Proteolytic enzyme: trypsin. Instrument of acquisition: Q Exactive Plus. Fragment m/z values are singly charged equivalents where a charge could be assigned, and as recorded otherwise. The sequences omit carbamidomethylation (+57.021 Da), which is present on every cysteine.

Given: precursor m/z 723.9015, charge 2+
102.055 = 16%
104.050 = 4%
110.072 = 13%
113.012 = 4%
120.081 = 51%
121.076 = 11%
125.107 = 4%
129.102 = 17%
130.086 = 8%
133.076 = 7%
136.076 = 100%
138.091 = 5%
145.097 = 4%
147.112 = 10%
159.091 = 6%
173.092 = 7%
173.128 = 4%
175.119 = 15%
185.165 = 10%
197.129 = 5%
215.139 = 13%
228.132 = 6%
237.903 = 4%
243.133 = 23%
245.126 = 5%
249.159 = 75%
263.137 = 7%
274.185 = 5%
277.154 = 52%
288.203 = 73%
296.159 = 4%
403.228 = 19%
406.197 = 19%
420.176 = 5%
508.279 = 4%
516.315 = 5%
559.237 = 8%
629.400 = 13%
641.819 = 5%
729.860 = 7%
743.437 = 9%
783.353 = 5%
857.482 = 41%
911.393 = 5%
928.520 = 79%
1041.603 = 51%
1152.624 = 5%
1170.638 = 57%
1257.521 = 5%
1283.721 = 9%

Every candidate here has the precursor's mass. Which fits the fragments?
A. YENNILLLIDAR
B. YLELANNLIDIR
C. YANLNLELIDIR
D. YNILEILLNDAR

B; YLELANNLIDIR. Matched b and y ions: 2 for A, 13 for B, 6 for C and 2 for D.

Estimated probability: 0.99
Fragment matches: 102.055 is immonium E | 136.076 is immonium Y | 175.119 is y1 | 215.139 is internal-LE-CO | 228.132 is internal-NL | 243.133 is internal-LE | 249.159 is a2 | 277.154 is b2 | 288.203 is y2 | 403.228 is y3 | 406.197 is b3 | 516.315 is y4 | 629.400 is y5 | 743.437 is y6 | 857.482 is y7 | 928.520 is y8 | 1041.603 is y9 | 1152.624 is y10-H2O | 1170.638 is y10 | 1283.721 is y11